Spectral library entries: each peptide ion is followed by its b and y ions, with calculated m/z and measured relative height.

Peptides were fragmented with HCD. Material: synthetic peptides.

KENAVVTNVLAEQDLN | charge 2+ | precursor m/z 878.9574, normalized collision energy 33
    133.06 / 88 [y1]
    246.14 / 54 [y2]
    258.14 / 13 [b2]
    361.17 / 11 [y3]
    372.19 / 11 [b3]
    428.73 / 15 [b8++]
    443.22 / 25 [b4]
    478.26 / 48 [b9++]
    489.23 / 27 [y4]
    534.81 / 15 [b10++]
    542.29 / 100 [b5]
    570.32 / 7 [b11++]
    618.27 / 10 [y5]
    634.85 / 3 [b12++]
    641.36 / 98 [b6]
    689.31 / 11 [y6]
    742.41 / 25 [b7]
    756.39 / 14 [b14++]
    802.39 / 7 [y7]
    856.45 / 56 [b8]
    955.52 / 96 [b9]
    1068.60 / 61 [b10]
    1139.64 / 38 [b11]
    1268.68 / 18 [b12]
    1396.74 / 3 [b13]
    1511.77 / 5 [b14]

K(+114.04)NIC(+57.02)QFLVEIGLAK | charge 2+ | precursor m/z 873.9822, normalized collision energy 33
    147.11 / 22 [y1]
    218.15 / 46 [y2]
    331.23 / 18 [y3]
    357.19 / 31 [b2]
    388.26 / 92 [y4]
    470.27 / 74 [b3]
    501.34 / 55 [y5]
    623.82 / 11 [b9++]
    630.38 / 70 [y6]
    729.45 / 55 [y7]
    758.36 / 15 [b5]
    842.53 / 45 [y8]
    905.43 / 18 [b6]
    989.60 / 58 [y9]
    1018.51 / 22 [b7]
    1117.66 / 48 [y10]
    1246.62 / 17 [b9]
    1277.69 / 100 [y11]
    1359.71 / 7 [b10]
    1390.78 / 60 [y12]
    1416.73 / 6 [b11]
    1504.82 / 20 [y13]

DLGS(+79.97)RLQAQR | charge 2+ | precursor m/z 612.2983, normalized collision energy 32
    175.12 / 100 [y1]
    229.12 / 22 [b2]
    303.18 / 17 [y2]
    374.21 / 46 [y3]
    386.23 / 48 [y6++]
    502.27 / 46 [y4]
    615.36 / 24 [y5]